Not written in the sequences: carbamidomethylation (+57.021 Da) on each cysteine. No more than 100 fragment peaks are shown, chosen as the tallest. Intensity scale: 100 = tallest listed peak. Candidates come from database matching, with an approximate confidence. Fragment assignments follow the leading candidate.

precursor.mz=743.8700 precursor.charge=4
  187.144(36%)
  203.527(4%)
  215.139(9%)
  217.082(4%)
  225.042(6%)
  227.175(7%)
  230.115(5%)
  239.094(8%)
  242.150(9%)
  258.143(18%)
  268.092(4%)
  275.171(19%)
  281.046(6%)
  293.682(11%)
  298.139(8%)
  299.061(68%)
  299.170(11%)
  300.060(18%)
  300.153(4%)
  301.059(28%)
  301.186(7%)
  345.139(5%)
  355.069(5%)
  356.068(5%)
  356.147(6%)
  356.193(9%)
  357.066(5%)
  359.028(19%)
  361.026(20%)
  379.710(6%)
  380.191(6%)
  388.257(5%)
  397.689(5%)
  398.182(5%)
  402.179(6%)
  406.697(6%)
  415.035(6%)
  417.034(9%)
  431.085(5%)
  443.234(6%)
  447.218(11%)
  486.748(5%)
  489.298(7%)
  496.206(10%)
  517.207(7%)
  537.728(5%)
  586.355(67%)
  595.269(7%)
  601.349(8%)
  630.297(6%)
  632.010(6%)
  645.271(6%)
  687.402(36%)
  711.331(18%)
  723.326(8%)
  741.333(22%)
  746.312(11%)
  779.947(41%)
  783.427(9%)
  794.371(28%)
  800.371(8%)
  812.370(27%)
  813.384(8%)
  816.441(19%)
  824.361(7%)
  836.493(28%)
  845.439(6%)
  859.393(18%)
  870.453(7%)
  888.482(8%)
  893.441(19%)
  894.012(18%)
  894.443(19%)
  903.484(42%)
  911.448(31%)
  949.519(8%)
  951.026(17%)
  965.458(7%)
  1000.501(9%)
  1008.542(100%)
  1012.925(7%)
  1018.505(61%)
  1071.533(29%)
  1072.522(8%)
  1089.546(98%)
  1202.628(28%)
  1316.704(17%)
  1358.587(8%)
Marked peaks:
  275.171 y2
  388.257 y3
  489.298 y4
  586.355 y5
  293.682 y5^2+
  687.402 y6
  816.441 y7
  903.484 y8
  1018.505 y9
  1089.546 y10
  1202.628 y11
  299.170 b3
  356.193 b4
  711.331 b7
  812.370 b8
  911.448 b9
  258.143 y2-NH3
  443.234 y8-H2O^2+
  1000.501 y9-H2O
  1071.533 y10-H2O
  1072.522 y10-NH3
  794.371 b8-H2O
  893.441 b9-H2O
  187.144 int. TI-CO
  215.139 int. TI
  217.082 int. SE
  227.175 int. LI
  230.115 int. TQ
  242.150 int. LQ
  300.153 int. IAD
  345.139 int. TQD
  356.147 int. PEE
  402.179 int. CLQ
  517.207 int. QDCL
  894.443 b9-H2O isotope
First choice: AVQGPEETVTQDCLQLIADSETPTIQK as its M+1 isotope
Est. probability: 0.80
Runners-up: AVQGPEETVTQDCLQ(+0.98)LIADSETPTIQK (prob. 0.05); something else (prob. 0.15)
Species: Homo sapiens

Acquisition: organism=Homo sapiens. Sample conditions: material: exosomes (extracellular vesicles) from AML blasts; clinical group: acute myeloid leukemia; method: LC-MS/MS, Q Exactive. Digestion protease: trypsin. The fragmentation method was HCD.